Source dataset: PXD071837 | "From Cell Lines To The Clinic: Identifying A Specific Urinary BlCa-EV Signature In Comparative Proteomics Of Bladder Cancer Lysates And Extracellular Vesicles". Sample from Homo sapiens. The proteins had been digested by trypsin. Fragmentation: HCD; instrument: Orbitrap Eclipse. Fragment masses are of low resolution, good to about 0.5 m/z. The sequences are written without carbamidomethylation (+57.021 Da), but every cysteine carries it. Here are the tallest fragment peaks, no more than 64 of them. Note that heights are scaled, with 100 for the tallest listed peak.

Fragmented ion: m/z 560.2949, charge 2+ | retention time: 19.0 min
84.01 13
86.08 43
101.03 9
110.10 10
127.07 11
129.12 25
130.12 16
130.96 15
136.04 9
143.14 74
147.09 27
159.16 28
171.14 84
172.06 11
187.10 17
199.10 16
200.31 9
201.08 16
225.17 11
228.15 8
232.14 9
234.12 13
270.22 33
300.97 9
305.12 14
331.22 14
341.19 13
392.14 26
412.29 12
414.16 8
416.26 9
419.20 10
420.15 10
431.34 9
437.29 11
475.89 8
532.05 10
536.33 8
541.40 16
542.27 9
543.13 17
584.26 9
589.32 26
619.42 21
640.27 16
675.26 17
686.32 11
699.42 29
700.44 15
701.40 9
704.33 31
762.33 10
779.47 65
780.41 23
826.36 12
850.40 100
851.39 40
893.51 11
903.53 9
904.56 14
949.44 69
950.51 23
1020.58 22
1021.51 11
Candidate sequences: {"VAVACNLSGTK": "firm, 99%"}
Modifications: only the fixed ones
Elemental formula: C46H82N14O16S
Calculated monoisotopic mass: 1118.5754 Da
Precursor error: -0.1 ppm
Explained intensity: 55%
Source protein: Pentatricopeptide repeat-containing protein 2, mitochondrial (PTCD2, Q8WV60)
Peak labels: [(86.08, "L/I immonium"), (129.12, "y(1)-H2O"), (143.14, "a(2)"), (147.09, "y(1)"), (171.14, "b(2)"), (270.22, "b(3)"), (305.12, "y(3)"), (341.19, "b(4)"), (392.14, "y(4)"), (619.42, "y(6)"), (762.33, "y(7)-NH3"), (779.47, "y(7)"), (780.41, "y(7) isotope"), (850.40, "y(8)"), (851.39, "y(8) isotope"), (949.44, "y(9)"), (950.51, "y(9) isotope"), (1020.58, "y(10)"), (1021.51, "y(10) isotope")]